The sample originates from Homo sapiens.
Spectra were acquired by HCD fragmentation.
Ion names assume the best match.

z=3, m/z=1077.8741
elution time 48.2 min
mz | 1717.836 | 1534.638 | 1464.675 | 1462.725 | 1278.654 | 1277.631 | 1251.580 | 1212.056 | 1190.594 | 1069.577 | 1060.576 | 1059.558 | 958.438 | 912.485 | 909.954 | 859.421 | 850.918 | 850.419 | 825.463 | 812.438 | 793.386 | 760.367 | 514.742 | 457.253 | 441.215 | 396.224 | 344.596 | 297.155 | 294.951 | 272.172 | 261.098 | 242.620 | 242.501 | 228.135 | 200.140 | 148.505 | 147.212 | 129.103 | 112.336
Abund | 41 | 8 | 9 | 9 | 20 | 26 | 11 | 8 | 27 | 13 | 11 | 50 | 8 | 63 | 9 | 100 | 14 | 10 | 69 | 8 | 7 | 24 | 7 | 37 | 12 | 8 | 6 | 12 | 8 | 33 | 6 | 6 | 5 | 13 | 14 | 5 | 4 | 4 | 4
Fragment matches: 859.421 y17^2+ | 825.463 y8 | 912.485 y9 | 1059.558 y10 | 1717.836 y17 | 457.253 y4 | 272.172 y2 | 1190.594 y11 | 1277.631 y12 | 760.367 b7 | 200.140 a2 | 850.918 y17-NH3^2+ | 1069.577 b10 | 228.135 b2 | 297.155 b3-H2O | 850.419 y17-H2O^2+ | 1462.725 y14 | 909.954 y18^2+ | 396.224 b4-H2O
Best candidate: NISVMQSPLVGVTSTPGTGQSMFSPASIGQPR (0.90)
Modified residues: none | Elemental formula: C138H227N39O46S2 | Precursor error: -1.8 ppm | Protein: Nucleoporin NUP35 (NUP35, Q8NFH5) | Residues: 115-146 | Species: Homo sapiens | Precursor neutral mass: 3230.600 Da | Order taken from the database: N1-I2, S3-S7, P8-V10, G11-S14, P16-T18, G19-Q20, P25-I28, G29-Q30, P31-R32